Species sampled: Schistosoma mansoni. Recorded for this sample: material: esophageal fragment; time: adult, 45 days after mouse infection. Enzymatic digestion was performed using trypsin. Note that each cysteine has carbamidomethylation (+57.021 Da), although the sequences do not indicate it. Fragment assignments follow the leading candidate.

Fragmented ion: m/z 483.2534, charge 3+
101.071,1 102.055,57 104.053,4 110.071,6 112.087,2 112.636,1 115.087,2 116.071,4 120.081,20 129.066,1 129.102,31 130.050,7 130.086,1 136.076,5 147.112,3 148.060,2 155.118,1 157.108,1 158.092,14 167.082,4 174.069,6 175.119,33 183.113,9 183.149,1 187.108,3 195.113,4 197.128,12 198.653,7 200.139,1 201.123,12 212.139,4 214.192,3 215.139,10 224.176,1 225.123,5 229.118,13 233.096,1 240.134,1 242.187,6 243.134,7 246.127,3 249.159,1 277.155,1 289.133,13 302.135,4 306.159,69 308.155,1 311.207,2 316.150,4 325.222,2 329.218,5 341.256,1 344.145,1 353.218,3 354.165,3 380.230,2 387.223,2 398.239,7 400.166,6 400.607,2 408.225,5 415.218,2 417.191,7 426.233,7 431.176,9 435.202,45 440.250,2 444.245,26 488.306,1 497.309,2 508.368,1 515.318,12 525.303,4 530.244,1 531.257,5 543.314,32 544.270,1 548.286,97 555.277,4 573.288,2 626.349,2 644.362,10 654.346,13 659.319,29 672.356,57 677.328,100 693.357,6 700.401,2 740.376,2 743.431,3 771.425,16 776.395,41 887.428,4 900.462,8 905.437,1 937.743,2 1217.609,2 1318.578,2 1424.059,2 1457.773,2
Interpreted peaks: 175.12 [y(1)]; 306.16 [y(2)]; 435.20 [y(3)]; 548.29 [y(4)]; 677.33 [y(5)]; 776.40 [y(6)]; 905.44 [y(7)]; 242.19 [b(2)]; 329.22 [b(3)]; 444.25 [b(4)]; 543.31 [b(5)]; 672.36 [b(6)]; 771.43 [b(7)]; 900.46 [b(8)]; 157.11 [y(1)-H2O]; 158.09 [y(1)-NH3]; 289.13 [y(2)-NH3]; 417.19 [y(3)-H2O]; 531.26 [y(4)-NH3]; 659.32 [y(5)-H2O]; 887.43 [y(7)-H2O]; 224.18 [b(2)-H2O]; 311.21 [b(3)-H2O]; 426.23 [b(4)-H2O]; 525.30 [b(5)-H2O]; 654.35 [b(6)-H2O]; 214.19 [a(2)]; 515.32 [a(5)]; 644.36 [a(6)]; 743.43 [a(7)]; 183.11 [int(LS-H2O)]; 201.12 [int(LS)]; 215.14 [int(EL-CO)]; 225.12 [int(EL-H2O)]; 229.12 [int(VE)]; 243.13 [int(EL)]; 302.14 [int(SDV)]; 316.15 [int(LSD)]; 344.15 [int(DVE)]; 415.22 [int(LSDV)]; 431.18 [int(SDVE)]; 102.06 [E immonium]; 104.05 [M immonium]; 112.09 [R-NH3 immonium]
ID: KLSDVEVELEMR
How sure: 0.99
Elemental formula: C61H106N16O22S
Theoretical neutral mass: 1446.7388 Da
Mass error: -0.3 ppm
Source protein: Thimet oligopeptidase (M03 family) (G4LW91)
Location: 86-97
Species: Schistosoma mansoni
Neutral mass: 1446.738 Da